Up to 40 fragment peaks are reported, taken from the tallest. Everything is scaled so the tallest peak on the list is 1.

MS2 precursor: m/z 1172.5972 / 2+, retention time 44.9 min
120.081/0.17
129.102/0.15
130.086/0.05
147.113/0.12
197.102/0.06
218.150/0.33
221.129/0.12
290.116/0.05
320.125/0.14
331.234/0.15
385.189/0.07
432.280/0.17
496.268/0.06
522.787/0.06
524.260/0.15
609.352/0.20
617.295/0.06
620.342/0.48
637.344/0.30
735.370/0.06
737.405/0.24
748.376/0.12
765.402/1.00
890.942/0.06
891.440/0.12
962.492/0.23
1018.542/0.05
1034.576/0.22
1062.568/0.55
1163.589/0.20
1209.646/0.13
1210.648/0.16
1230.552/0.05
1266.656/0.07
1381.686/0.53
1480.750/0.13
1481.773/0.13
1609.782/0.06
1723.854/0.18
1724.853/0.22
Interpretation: RGYFIQPTVFGDVQDGMTIAK as its M+1 isotope
Probability: 90%
Not ruled out: n/a
Formula: C106H163N27O31S; Calculated monoisotopic mass: 2342.1729 Da; Share of listed intensity explained: 93%; Species: Homo sapiens; Measured neutral mass: 2343.180 Da (M+1 peak); Order not shown by the fragments: R1-F4, P7-V9
Fragment assignments: imm. F (120.081), y1-H2O (129.102), y1-NH3 (130.086), y1 (147.113), b2-NH3 (197.102), y2 (218.150), int. GMT (290.116), int. FGD (320.125), y3 (331.234), y4 (432.280), a4 (496.268), b4 (524.260), a5 (609.352), int. PTVFGD (617.295), y6 (620.342), b5 (637.344), y7 (735.370), a6 (737.405), b6-NH3 (748.376), b6 (765.402), b16++ (890.942), b16++ M+1 (891.440), y9 (962.492), a9 (1034.576), b9 (1062.568), p-NH3++ (1163.589), b10 (1209.646), b10 M+1 (1210.648), b11 (1266.656), b12 (1381.686), b13 (1480.750), b15 (1723.854), b15 M+1 (1724.853)

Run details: The sample derives from Homo sapiens. Ions fragmented via HCD.